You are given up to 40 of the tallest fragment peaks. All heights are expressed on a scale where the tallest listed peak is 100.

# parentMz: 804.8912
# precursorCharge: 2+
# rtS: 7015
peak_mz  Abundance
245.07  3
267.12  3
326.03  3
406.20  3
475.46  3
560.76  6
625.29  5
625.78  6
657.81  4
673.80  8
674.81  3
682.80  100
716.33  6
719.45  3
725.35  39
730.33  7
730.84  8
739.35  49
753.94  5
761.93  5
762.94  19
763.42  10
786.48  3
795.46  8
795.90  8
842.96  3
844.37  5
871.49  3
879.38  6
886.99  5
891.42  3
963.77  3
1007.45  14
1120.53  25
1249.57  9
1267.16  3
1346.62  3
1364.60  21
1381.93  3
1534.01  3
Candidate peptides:
1. IYESDRDGAIEDII, 99%
Error: -0.0 ppm; Explained intensity: 62%; Bonds covered: 7 of 13; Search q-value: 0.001; Organism: Homo sapiens; Order taken from the database: I1-E3, S4-D7, G8-A9
Peak labels:
682.80: b12^2
739.35: b13^2
1120.53: b10
1364.60: b12
1007.45: b9
1249.57: b11
795.90: p-18^2
730.84: b13-17^2
673.80: b12-18^2
560.76: b10^2
879.38: b7
625.29: b11^2
657.81: y12-18^2
406.20: b3

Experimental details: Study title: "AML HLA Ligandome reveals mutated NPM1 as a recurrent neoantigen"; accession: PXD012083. The sample was prepared from Homo sapiens. Was there a digestion step? No, the peptides were measured without protease treatment. Spectra were acquired by CID fragmentation.